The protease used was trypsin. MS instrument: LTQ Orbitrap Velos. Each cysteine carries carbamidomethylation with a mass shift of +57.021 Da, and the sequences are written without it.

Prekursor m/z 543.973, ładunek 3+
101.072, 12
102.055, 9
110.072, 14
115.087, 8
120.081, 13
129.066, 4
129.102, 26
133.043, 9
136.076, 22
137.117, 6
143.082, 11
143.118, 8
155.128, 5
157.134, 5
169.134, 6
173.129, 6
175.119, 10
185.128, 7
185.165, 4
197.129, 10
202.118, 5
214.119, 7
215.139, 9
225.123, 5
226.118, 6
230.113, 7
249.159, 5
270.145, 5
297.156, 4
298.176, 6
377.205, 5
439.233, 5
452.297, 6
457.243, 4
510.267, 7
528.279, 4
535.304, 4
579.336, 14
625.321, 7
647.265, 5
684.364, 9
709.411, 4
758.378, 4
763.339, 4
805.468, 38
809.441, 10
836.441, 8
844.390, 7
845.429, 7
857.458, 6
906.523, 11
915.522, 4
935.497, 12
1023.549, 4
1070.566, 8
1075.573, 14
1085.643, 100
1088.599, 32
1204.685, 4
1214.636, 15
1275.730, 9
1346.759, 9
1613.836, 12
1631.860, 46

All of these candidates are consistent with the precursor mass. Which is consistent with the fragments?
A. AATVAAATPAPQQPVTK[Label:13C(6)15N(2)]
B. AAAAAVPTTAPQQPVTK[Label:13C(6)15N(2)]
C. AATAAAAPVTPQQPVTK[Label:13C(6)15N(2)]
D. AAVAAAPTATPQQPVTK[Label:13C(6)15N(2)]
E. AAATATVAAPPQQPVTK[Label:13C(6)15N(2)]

C = AATAAAAPVTPQQPVTK[Label:13C(6)15N(2)]. b and y ions that find a matching peak: 4 for A, 5 for B, 7 for C, 5 for D and 5 for E.

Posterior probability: 99%
Fragment matches: y(7)+ 805.468; imm(Q) 101.072; b(2)+ 143.082; y(8)+ 906.523; a(2)+ 115.087; b(7)-H2O+ 510.267; y(4)+ 452.297; b(3)-H2O+ 226.118; y(1)-H2O+ 137.117; y(1)+ 155.128; b(6)-H2O+ 439.233; b(6)+ 457.243; b(4)-H2O+ 297.156; b(7)+ 528.279